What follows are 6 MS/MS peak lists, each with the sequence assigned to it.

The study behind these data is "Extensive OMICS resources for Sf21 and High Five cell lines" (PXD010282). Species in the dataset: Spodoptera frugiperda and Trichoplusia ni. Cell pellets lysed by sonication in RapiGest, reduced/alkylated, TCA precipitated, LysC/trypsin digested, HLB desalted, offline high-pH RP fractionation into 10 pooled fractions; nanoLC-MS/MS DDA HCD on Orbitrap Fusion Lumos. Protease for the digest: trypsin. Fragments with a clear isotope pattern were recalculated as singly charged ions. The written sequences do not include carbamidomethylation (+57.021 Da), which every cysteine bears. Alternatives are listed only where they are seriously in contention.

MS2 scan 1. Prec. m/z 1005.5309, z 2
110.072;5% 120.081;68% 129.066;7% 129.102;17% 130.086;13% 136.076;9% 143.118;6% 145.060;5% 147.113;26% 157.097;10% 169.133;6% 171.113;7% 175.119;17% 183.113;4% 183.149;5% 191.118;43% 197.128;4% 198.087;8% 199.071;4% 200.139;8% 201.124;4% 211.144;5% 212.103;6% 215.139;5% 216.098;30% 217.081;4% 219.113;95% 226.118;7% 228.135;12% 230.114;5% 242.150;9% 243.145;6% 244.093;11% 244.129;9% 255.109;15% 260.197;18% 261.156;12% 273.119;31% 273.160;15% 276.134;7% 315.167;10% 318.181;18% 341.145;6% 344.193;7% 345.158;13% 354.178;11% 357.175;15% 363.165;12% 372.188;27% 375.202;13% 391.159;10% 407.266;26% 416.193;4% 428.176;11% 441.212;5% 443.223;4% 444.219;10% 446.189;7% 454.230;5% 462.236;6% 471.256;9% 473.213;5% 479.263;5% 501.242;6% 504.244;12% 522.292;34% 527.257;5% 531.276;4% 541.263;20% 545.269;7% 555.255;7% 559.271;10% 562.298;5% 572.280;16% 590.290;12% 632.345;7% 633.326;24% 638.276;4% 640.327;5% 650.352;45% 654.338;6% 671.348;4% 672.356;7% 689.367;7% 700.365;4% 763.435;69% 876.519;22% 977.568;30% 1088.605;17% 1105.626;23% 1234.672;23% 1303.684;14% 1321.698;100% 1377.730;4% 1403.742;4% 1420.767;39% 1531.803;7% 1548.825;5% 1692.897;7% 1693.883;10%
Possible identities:
1. FAVGSQVSEQTIIQDFLK: 0.99
Share of listed intensity explained: 78%; Backbone bonds with an ion: 16 of 17
Fragment assignments:
120.081: immonium F
129.102: y(1)-18
130.086: y(1)-17
143.118: internal AV-28
145.060: internal GS
147.113: y(1)
157.097: internal VG
171.113: internal AV
191.118: a(2)
197.128: internal TI-18
198.087: internal SQ-18
199.071: internal SE-18
200.139: internal QV-28
212.103: internal QT-18
215.139: internal TI
216.098: internal SQ
217.081: internal SE
219.113: b(2)
226.118: internal VGS-18
228.135: internal QV
230.114: internal QT
242.150: internal IQ
244.093: internal QD
244.129: internal VGS
255.109: internal GSQ-18
260.197: y(2)
273.119: internal GSQ
315.167: internal SQV
318.181: b(3)
357.175: internal IQD
372.188: internal VGSQ
375.202: b(4)
391.159: internal QDF
407.266: y(3)
446.189: internal SEQT
462.236: b(5)
504.244: internal IQDF
522.292: y(4)
562.298: a(6)
572.280: b(6)-18
590.290: b(6)
632.345: y(5)-18
633.326: y(5)-17
650.352: y(5)
671.348: b(7)-18
689.367: b(7)
763.435: y(6)
876.519: y(7)
977.568: y(8)
1088.605: y(9)-17
1105.626: y(9)
1234.672: y(10)
1303.684: y(11)-18
1321.698: y(11)
1403.742: y(12)-17
1420.767: y(12)
1531.803: y(13)-17
1548.825: y(13)

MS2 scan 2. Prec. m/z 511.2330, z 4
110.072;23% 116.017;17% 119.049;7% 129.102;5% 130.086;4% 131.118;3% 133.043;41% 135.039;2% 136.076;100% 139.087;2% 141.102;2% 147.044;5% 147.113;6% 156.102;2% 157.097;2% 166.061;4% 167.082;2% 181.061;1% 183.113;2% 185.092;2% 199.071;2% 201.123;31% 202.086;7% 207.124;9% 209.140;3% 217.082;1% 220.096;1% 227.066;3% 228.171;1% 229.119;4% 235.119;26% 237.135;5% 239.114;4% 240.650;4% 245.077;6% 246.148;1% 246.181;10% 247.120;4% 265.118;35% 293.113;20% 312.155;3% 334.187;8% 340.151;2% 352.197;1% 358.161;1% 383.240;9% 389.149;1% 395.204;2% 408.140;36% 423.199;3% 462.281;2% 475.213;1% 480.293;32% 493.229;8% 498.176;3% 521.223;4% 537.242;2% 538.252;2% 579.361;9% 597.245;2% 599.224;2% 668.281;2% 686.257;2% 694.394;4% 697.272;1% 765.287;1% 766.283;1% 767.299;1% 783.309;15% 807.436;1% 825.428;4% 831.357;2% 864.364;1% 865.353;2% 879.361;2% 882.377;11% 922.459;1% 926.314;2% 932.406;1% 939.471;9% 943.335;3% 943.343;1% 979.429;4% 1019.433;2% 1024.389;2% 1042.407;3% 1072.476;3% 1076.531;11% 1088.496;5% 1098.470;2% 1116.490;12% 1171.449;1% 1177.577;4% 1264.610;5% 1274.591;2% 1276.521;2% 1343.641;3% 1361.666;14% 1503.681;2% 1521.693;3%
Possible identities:
1. YEDICPSTHNMDVPHVK: 0.99
Share of listed intensity explained: 77%; Backbone bonds with an ion: 15 of 16; Organism: Spodoptera frugiperda
Fragment assignments:
110.072: immonium H
129.102: y(1)-18
130.086: y(1)-17
133.043: immonium C(cam)
136.076: immonium Y
147.113: y(1)
157.097: internal PS-28
167.082: internal PS-18
185.092: internal PS
201.123: internal DI-28
207.124: internal PH-28
209.140: internal HV-28
217.082: internal ED-28
227.066: internal ED-18
228.171: y(2)-18
229.119: internal DI
235.119: internal PH
237.135: internal HV
239.114: internal TH
240.650: y(4)^2
245.077: internal ED
246.181: y(2)
265.118: a(2)
293.113: b(2)
312.155: internal DVP
334.187: internal VPH
340.151: internal EDI-18
358.161: internal EDI
383.240: y(3)
389.149: internal DIC
408.140: b(3)
423.199: internal PSTH
462.281: y(4)-18
480.293: y(4)
493.229: a(4)
498.176: internal HNMD
521.223: b(4)
537.242: internal PSTHN
579.361: y(5)
668.281: internal PSTHNM
694.394: y(6)
825.428: y(7)
939.471: y(8)
1076.531: y(9)
1177.577: y(10)
1264.610: y(11)
1343.641: y(12)-18
1361.666: y(12)
1503.681: y(13)-18
1521.693: y(13)

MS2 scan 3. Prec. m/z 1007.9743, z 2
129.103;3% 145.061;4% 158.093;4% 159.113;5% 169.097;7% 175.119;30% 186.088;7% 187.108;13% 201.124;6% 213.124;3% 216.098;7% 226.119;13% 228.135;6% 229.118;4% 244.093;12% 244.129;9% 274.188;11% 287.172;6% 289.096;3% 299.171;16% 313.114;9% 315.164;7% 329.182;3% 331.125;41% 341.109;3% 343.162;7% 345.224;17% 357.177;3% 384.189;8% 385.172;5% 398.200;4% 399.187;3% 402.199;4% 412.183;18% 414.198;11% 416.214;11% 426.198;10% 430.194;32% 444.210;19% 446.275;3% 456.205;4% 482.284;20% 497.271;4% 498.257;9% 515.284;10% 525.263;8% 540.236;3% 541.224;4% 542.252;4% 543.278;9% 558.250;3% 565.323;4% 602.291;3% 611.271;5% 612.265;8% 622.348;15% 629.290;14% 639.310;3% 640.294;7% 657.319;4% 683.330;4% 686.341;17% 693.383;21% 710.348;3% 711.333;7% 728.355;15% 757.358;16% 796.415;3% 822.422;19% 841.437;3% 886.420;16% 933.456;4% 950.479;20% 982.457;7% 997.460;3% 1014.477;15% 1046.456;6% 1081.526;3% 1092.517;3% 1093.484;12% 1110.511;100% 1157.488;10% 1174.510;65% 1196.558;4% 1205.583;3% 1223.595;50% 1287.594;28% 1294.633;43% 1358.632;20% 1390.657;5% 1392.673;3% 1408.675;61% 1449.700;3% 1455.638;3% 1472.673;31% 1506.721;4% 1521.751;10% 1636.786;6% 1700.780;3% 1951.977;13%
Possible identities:
1. VSGADINAICQEAGM(+15.99)HAVR: 0.99
Share of listed intensity explained: 76%; Backbone bonds with an ion: 15 of 18
Fragment assignments:
158.093: y(1)-17
159.113: a(2)
169.097: b(2)-18
175.119: y(1)
187.108: b(2)
216.098: internal SGA
226.119: b(3)-18
244.093: internal GAD
244.129: b(3)
274.188: y(2)
287.172: a(4)
299.171: internal INA
315.164: b(4)
331.125: internal SGAD
343.162: internal DIN
345.224: y(3)
357.177: internal GADI
402.199: a(5)
412.183: b(5)-18
414.198: internal ADIN
430.194: b(5)
482.284: y(4)
515.284: a(6)
525.263: b(6)-18
543.278: b(6)
565.323: y(5)-64
639.310: b(7)-18
640.294: b(7)-17
657.319: b(7)
686.341: y(6)
693.383: y(7)-64
710.348: b(8)-18
711.333: b(8)-17
728.355: b(8)
822.422: y(8)-64
841.437: b(9)
886.420: y(8)
950.479: y(9)-64
997.460: y(9)-17
1014.477: y(9)
1110.511: y(10)-64
1157.488: y(10)-17
1174.510: y(10)
1223.595: y(11)-64
1287.594: y(11)
1294.633: y(12)-64
1358.632: y(12)
1408.675: y(13)-64
1455.638: y(13)-17
1472.673: y(13)
1521.751: y(14)-64
1636.786: y(15)-64
1700.780: y(15)

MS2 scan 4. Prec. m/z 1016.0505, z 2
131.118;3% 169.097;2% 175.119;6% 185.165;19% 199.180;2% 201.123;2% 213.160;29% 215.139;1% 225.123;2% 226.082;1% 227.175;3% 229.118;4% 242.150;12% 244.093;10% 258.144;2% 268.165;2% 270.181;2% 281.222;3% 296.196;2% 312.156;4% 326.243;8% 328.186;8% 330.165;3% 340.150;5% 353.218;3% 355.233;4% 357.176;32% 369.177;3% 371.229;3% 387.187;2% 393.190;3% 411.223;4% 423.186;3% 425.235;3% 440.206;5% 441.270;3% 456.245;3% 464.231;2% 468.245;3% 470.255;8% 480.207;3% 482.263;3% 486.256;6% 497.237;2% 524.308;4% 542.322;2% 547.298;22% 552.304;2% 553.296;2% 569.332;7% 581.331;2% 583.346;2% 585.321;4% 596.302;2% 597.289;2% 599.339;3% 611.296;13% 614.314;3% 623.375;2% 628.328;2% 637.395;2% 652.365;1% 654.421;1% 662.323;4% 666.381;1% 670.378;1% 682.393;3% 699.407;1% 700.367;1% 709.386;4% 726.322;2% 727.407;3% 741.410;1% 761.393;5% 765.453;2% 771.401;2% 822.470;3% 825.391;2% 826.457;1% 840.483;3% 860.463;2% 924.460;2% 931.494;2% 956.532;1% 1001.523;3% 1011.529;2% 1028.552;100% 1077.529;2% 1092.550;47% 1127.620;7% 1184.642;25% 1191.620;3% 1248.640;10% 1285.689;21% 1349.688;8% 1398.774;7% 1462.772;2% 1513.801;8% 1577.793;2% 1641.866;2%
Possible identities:
1. VILQDLTGVPAVVDFAAM(+15.99)R: 0.99
Share of listed intensity explained: 72%; Backbone bonds with an ion: 15 of 18
Fragment assignments:
175.119: y(1)
185.165: a(2)
213.160: b(2)
258.144: internal TGV
268.165: internal VPA
270.181: internal AVV
312.156: internal DLT-18
326.243: b(3)
330.165: internal DLT
355.233: internal ILQ
357.176: internal LQD
371.229: internal LTGV
387.187: internal DLTG
393.190: y(3)
464.231: y(4)
482.263: internal PAVVD
547.298: y(5)-64
552.304: b(5)-17
569.332: b(5)
611.296: y(5)
662.323: y(6)-64
726.322: y(6)
761.393: y(7)-64
765.453: b(7)-18
822.470: b(8)-18
825.391: y(7)
840.483: b(8)
860.463: y(8)-64
924.460: y(8)
931.494: y(9)-64
1028.552: y(10)-64
1092.550: y(10)
1127.620: y(11)-64
1184.642: y(12)-64
1191.620: y(11)
1248.640: y(12)
1285.689: y(13)-64
1349.688: y(13)
1398.774: y(14)-64
1462.772: y(14)
1513.801: y(15)-64
1577.793: y(15)
1641.866: y(16)-64

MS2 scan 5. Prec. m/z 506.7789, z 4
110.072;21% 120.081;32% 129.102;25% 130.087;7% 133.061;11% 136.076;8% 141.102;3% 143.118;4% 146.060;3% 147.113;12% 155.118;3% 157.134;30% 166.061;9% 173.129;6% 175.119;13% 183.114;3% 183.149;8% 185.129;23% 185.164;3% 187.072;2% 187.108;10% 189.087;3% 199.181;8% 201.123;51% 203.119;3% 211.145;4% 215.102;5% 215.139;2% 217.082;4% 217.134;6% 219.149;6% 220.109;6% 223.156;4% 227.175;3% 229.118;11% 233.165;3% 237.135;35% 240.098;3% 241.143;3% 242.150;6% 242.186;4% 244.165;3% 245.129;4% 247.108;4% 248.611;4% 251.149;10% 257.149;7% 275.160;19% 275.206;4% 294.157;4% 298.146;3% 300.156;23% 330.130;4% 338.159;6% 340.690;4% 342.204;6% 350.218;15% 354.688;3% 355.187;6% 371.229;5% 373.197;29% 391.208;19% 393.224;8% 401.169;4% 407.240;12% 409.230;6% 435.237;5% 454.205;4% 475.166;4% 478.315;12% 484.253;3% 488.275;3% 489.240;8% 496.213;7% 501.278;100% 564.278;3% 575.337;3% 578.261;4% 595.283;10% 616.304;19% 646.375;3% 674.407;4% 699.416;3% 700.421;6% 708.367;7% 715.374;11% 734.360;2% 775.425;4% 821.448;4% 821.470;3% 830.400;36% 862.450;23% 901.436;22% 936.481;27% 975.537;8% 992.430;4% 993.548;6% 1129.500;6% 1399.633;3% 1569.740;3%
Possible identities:
1. KDHDVILDILSEEELKK: 0.99
Share of listed intensity explained: 18%; Backbone bonds with an ion: 11 of 16
Fragment assignments:
110.072: immonium H
129.102: y(1)-18
130.087: y(1)-17
147.113: y(1)
240.098: b(4)-17^2
248.611: b(4)^2
275.206: y(2)
298.146: b(5)^2
354.688: b(6)^2
488.275: y(8)^2
496.213: b(4)
578.261: b(5)-17
595.283: b(5)
646.375: y(5)
708.367: b(6)
775.425: y(6)
821.448: b(7)
862.450: y(7)
936.481: b(8)
975.537: y(8)

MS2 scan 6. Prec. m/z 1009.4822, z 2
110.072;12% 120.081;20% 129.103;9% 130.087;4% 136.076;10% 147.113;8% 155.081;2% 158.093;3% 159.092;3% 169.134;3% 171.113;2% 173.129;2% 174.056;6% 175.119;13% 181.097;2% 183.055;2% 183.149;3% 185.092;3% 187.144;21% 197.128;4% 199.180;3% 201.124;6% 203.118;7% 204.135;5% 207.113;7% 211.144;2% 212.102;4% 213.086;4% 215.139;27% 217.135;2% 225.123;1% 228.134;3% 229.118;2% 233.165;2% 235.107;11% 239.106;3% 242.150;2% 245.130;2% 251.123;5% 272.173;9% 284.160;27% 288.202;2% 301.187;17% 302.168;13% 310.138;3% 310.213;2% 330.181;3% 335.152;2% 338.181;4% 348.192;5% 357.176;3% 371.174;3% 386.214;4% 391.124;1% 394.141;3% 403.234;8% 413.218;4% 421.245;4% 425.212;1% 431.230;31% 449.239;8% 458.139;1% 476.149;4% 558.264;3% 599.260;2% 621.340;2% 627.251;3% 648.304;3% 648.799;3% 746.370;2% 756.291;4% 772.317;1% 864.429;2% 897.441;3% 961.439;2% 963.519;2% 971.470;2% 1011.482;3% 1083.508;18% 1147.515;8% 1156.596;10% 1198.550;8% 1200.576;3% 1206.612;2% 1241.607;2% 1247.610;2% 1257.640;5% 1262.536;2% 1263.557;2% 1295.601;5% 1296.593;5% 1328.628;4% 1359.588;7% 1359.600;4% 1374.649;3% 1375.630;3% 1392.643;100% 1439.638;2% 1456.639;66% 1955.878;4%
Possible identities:
1. TISFIPPDGEFELM(+15.99)SYR: 0.99
Share of listed intensity explained: 58%; Backbone bonds with an ion: 11 of 16
Fragment assignments:
120.081: immonium F
136.076: immonium Y
158.093: y(1)-17
175.119: y(1)
187.144: a(2)
197.128: b(2)-18
215.139: b(2)
284.160: b(3)-18
302.168: b(3)
310.138: internal PPD
330.181: internal ISF-18
338.181: y(2)
348.192: internal ISF
421.245: a(4)
425.212: y(3)
431.230: b(4)-18
449.239: b(4)
897.441: y(7)-64
961.439: y(7)
1083.508: y(9)-64
1147.515: y(9)
1262.536: y(10)
1359.588: y(11)
1392.643: y(12)-64
1456.639: y(12)